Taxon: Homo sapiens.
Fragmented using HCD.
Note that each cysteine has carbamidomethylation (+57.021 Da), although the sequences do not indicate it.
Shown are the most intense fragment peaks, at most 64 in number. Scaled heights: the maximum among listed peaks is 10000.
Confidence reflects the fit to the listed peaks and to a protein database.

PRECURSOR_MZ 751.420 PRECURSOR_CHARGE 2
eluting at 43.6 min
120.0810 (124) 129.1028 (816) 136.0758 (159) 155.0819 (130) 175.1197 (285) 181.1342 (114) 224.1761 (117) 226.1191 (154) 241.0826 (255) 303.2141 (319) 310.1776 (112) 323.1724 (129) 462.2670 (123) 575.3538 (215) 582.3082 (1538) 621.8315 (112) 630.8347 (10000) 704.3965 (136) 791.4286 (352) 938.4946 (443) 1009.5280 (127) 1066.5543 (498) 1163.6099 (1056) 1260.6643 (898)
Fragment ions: 120.0810 immonium F | 155.0819 int. PG | 175.1197 y_1 | 224.1761 b_2-H2O | 226.1191 int. PGA | 323.1724 int. PPGA | 462.2670 y_4 | 575.3538 y_5 | 582.3082 y_11²⁺ | 621.8315 y_12-H2O²⁺ | 630.8347 y_12²⁺ | 704.3965 y_6 | 791.4286 y_7 | 938.4946 y_8 | 1009.5280 y_9 | 1066.5543 y_10 | 1163.6099 y_11 | 1260.6643 y_12
Putative peptide: KIPPGAFSELSSLR (strong)
Chemical formula: C68H112N18O20
Explained intensity: 90%
Backbone bonds with an ion: 10 of 13
From protein: Podocan (PODN, Q7Z5L7)
Location: 252-265
Taxon: Homo sapiens
Neutral mass: 1500.825 Da
Order not shown by the fragments: K1-I2, S11-L13